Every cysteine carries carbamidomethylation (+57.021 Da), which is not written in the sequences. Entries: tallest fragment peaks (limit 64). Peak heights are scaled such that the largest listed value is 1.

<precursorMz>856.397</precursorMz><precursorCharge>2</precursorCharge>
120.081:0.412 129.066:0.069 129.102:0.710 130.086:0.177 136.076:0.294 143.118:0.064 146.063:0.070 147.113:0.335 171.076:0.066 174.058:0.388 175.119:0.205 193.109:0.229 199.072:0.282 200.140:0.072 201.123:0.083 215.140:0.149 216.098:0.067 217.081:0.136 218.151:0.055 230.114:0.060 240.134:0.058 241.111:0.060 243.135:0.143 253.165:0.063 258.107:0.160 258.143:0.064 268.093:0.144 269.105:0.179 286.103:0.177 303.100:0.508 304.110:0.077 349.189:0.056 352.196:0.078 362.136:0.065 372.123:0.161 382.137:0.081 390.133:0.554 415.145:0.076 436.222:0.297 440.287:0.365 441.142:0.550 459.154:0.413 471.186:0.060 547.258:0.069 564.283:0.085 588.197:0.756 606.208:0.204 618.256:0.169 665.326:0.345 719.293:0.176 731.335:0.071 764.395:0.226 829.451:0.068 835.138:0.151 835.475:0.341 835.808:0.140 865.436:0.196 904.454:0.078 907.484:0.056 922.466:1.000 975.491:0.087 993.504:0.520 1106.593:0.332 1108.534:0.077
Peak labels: y1 +K 147.113 | y2 +A 218.151 | y3 +M 349.189 | y4 +S 436.222 | y5 +Q 564.283 | y6 +T 665.326 | y7 +V 764.395 | y8 +T 865.436 | y9 +G 922.466 | y10 +A 993.504 | y11 +L 1106.593 | b1 +[+42.0106]-M 174.058 | b2 +E 303.100 | b3 +S 390.133 | b5 +SE 606.208 | b6 +L 719.293 | y1-H2O 129.102 | y1-NH3 130.086 | y2-H2O 200.140 | y2-NH3 201.123 | y5-NH3 547.258 | y9-H2O 904.454 | y10-H2O 975.491 | b3-H2O 372.123 | b4-H2O 459.154 | b5-H2O 588.197 | a1 146.063 | a3 362.136 | internal AG 129.066 | internal ES-H2O 199.072 | internal EL-CO 215.140 | internal QS 216.098 | internal ES 217.081 | internal TQ 230.114 | internal GTV-H2O 240.134 | internal EL 243.135 | internal GTV 258.143
Best hit: [+42.0106]-MESSELAGTVTQSMAK
Reliability: near certain
Not ruled out: none close
Modifications: acetylation on the N-terminus | Chemical formula: C69H118N18O28S2 | Calculated mass: 1710.7804 Da | Cleavages seen: 14 of 15 | Measured neutral mass: 1710.779 Da | Order taken from the database: S4-E5

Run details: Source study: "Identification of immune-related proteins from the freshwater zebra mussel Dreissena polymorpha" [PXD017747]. Derived from Dreissena polymorpha. The enzyme used for digestion was trypsin. The mass spectrometer was Q Exactive HF.